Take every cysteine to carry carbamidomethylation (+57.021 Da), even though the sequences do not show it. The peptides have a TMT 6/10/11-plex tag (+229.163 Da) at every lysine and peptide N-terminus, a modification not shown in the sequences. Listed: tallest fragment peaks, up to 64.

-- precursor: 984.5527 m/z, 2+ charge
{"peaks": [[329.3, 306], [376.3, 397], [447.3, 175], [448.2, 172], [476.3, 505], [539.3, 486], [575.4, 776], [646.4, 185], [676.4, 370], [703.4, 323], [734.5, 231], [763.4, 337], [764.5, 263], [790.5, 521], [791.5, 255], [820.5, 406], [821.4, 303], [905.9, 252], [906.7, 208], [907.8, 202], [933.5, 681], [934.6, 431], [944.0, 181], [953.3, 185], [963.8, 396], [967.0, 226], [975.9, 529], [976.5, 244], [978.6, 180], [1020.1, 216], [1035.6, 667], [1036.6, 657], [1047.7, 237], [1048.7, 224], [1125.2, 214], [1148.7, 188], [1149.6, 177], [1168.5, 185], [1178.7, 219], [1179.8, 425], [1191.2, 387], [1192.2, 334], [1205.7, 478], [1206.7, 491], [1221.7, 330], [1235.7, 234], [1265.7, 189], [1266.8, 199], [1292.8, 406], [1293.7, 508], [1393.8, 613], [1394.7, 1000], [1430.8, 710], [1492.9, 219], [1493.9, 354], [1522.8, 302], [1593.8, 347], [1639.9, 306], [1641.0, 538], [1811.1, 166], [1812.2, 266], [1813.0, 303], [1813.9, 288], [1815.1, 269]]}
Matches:
1. VFVTSGLGGMSGAQAK | 99%
Calculated mass: 1967.0916 Da
Share of listed intensity explained: 44%
Backbone bonds with an ion: 14 of 15
Species: Rattus norvegicus
Measured neutral mass: 1967.091 Da
Order not fixed by the main ion series: A13-Q14
Identified fragments:
329.3  b1
376.3  y1
447.3  y2
476.3  b2
575.4  y3 or b3
646.4  y4
676.4  b4
703.4  y5
763.4  b5
790.5  y6
791.5  y6 iso1
820.5  b6
933.5  b7
934.6  b7 iso1
975.9  prec-H2O++
978.6  y8
1035.6  y9
1047.7  b9
1148.7  y10
1178.7  b10
1205.7  y11
1265.7  b11
1292.8  y12
1393.8  y13
1492.9  y14
1639.9  y15

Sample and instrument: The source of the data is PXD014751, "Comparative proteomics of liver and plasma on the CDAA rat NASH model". Sample organism: Rattus norvegicus. Conditions of this sample: strain: Han Wistar (RjHan:WI); time: 12 weeks on diet; diet: CDAA and CSAA animals mixed in one TMT plex. Protein digestion was performed with trypsin. Mass spectrometer Orbitrap Fusion Lumos, fragmentation CID. The fragment scans are low resolution (about ±0.5 m/z).